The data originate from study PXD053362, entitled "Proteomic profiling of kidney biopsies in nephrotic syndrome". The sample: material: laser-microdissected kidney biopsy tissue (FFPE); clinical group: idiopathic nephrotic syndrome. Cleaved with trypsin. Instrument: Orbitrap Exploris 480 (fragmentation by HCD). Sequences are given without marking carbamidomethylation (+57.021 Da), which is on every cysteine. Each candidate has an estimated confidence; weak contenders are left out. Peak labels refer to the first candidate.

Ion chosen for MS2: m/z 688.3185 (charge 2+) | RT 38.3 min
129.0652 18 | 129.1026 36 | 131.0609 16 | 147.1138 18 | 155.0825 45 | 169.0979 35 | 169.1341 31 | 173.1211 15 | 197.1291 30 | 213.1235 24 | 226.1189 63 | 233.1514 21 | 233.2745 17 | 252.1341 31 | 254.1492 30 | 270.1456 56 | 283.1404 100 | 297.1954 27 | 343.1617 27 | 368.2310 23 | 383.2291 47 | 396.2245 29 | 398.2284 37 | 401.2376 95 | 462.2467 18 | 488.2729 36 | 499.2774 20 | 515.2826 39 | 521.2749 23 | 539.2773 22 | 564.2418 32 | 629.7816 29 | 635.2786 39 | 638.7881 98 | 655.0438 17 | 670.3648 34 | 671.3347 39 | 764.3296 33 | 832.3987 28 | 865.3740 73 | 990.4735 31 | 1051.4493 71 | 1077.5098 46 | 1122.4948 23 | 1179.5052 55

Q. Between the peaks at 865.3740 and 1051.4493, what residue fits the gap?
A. Observed 186.0753, residue mass 186.0793, matched to tryptophan (W).

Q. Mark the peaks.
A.
638.79	y11^2+
865.37	y7
1051.45	y8
226.12	int PGA
1179.51	y10
635.28	y5
129.10	y1-H2O
764.33	y6
564.24	y4
169.13	a2
254.15	b3
197.13	b2
629.78	y11-H2O^2+
1122.49	y9
147.11	y1

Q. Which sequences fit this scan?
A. VPGAWTEACEQK, 99%

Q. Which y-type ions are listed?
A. y1, y4, y5, y6, y7, y8, y9, y10 and y11.

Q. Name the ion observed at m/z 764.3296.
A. Identity of m/z 764.3296: y6 - the last 6 residues (EACEQK), charge 1+.

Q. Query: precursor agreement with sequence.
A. Expected m/z 688.3192; deviation -1.0 ppm.